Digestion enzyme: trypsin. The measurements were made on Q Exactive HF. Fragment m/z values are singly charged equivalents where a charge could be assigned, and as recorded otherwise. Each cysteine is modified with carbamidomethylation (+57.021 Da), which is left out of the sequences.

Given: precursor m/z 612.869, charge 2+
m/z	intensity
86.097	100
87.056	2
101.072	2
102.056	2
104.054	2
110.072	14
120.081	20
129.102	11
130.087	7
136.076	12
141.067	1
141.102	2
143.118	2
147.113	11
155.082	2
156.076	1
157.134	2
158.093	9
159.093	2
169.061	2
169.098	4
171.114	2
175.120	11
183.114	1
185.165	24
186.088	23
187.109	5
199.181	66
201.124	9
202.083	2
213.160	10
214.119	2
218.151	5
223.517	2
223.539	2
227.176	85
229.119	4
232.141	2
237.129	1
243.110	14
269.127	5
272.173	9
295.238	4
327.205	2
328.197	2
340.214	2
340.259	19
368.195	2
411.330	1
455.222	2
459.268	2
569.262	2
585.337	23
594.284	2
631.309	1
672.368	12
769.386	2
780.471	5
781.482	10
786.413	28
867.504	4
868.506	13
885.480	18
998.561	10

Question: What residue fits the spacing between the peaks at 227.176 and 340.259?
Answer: The match is leucine or isoleucine (L/I): gap 113.083, residue mass 113.084.

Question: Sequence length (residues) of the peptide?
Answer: The peptide is 12 residues long.

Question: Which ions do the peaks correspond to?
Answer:
147.113 y(1) +K
218.151 y(2) +A
585.337 y(6)
672.368 y(7) +S
786.413 y(8) +N
885.480 y(9) +V
998.561 y(10) +L
227.176 b(2) +LL
340.259 b(3) +L
129.102 y(1)-H2O
130.087 y(1)-NH3
201.124 y(2)-NH3
769.386 y(8)-NH3
199.181 a(2)
143.118 internal VA-CO
155.082 internal PG
171.114 internal VA
185.165 internal LV-CO
202.083 internal NS
213.160 internal LV
214.119 internal VN
269.127 internal PGN
327.205 internal LVN
368.195 internal PGNV
86.097 Imm-L/I
87.056 Imm-N

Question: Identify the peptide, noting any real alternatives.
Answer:
1) LLLVNSPGNVAK (prob. 0.99)

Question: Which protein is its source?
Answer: Uncharacterized protein (SMACR_03273, A0A8S9A4T7), residues 419 to 430.